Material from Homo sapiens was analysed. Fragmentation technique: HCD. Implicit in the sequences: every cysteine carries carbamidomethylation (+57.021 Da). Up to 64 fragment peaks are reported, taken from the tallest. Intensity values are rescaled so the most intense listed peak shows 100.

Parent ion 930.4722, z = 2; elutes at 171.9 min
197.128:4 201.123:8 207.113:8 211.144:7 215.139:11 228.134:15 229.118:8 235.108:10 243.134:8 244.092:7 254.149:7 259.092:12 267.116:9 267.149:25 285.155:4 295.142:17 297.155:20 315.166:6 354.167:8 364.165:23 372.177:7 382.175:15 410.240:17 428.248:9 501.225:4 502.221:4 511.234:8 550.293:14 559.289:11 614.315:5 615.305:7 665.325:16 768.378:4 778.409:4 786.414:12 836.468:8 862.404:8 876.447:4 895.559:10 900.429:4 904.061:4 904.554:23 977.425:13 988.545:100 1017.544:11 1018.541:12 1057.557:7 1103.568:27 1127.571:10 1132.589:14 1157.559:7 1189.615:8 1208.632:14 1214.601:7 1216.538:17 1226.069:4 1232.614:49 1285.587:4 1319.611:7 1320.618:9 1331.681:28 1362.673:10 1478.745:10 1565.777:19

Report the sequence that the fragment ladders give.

The 2+ precursor at m/z 930.4722 corresponds to a neutral mass of 1858.930 Da.

y series | from C-terminus | start H2O + H+ (19.018):
y ion 550.293: +531.275 = a stretch that the mass alone does not identify
y ion 665.325: +115.032 = D
y ion 778.409: +113.084 = L/I
y ion 988.545: +210.136 = a gap, perhaps L/I + P
y ion 1103.568: +115.023 = D
y ion 1232.614: +129.046 = E
y ion 1331.681: +99.067 = V
y ion 1478.745: +147.064 = F
y ion 1565.777: +87.032 = S
Intact peptide (MH+) less the final y ion: 294.16 = a stretch that the mass alone does not identify

b series, N-terminal end first, starting from the mass of a proton (1.007):
b2 295.142: +294.135 = a gap consistent with F + F
b3 382.175: +87.033 = S

These singly charged ions give only part of the sequence: {294.135}SFVED{210.136}LD{531.275}. Each L may be isoleucine.

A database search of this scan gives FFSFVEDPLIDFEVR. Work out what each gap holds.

FF accounts for the 294.135 gap (calc. 294.137).
PL accounts for the 210.136 gap (calc. 210.137).
FEVR accounts for the 531.275 gap (calc. 531.281).
Peptide mass: 1858.914 Da (calculated).

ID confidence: 0.99
Fragment assignments:
int VE-CO: 201.123
int FS-CO: 207.113
int PL: 211.144
int VE: 229.118
int FS: 235.108
a2: 267.149
b2: 295.142
b3-H2O: 364.165
b3: 382.175
b4-H2O: 511.234
y4: 550.293
y5: 665.325
y6: 778.409
y8: 988.545
y9: 1103.568
y10-H2O: 1214.601
y10: 1232.614
y11: 1331.681
y12: 1478.745
y13: 1565.777